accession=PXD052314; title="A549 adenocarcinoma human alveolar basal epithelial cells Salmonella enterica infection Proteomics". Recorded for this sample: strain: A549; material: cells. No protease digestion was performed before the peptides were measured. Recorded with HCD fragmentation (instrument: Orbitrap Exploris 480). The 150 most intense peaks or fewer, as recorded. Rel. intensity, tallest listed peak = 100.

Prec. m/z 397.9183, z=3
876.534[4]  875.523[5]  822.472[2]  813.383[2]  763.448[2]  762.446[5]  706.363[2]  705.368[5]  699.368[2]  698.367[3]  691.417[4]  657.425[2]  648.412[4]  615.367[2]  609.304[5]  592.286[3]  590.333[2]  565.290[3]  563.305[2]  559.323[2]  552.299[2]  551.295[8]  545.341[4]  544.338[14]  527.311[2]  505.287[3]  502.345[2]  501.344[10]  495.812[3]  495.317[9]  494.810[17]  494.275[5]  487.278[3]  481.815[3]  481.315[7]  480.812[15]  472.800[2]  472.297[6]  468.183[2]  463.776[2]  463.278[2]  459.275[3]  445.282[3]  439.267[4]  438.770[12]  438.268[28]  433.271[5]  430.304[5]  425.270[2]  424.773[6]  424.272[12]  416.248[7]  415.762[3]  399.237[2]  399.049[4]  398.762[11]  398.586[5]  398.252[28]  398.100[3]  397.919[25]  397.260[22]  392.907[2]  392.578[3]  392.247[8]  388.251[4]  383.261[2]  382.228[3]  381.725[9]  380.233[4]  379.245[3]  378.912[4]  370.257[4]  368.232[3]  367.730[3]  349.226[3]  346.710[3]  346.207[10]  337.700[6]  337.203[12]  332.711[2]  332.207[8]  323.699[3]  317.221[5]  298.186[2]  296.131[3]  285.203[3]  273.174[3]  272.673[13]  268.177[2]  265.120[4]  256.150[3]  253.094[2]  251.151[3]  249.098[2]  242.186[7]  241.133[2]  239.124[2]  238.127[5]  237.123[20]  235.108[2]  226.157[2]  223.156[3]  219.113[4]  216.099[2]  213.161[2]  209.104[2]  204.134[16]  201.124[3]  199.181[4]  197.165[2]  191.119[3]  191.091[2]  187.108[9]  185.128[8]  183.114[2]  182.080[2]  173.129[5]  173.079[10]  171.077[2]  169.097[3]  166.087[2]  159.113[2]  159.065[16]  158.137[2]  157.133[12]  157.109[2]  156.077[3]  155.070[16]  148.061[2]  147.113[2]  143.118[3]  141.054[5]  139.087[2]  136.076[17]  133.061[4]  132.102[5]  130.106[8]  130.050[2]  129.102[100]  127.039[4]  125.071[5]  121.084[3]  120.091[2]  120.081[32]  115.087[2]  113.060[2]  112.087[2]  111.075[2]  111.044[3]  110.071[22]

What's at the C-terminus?
It is glycine (G).

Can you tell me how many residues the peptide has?
10 amino acid residues.

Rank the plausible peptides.
RKMKFALLKG [99%]

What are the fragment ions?
112.09 → imm. R-NH3
120.08 → imm. F
121.08 → imm. F iso1
159.11 → y3++
187.11 → y2-NH3
204.13 → y2
268.18 → b2-NH3
272.67 → b4++
273.17 → b4++ iso1
285.20 → b2
317.22 → y3
337.20 → b5-H2O++
346.21 → b5++
346.71 → b5++ iso1
381.73 → b6++
382.23 → b6++ iso1
388.25 → a3
392.25 → prec-NH3+++
392.58 → prec-NH3+++ iso1
397.92 → prec+++
398.25 → prec+++ iso1
398.59 → prec+++ iso2
416.25 → b3
430.30 → y4
438.27 → b7++
438.77 → b7++ iso1
439.27 → b7++ iso2
445.28 → internal FALL
494.81 → b8++
501.34 → y5
502.35 → y5 iso1
527.31 → b4-NH3
544.34 → b4
545.34 → b4 iso1
648.41 → y6
691.42 → b5
762.45 → b6
763.45 → b6 iso1
875.52 → b7
876.53 → b7 iso1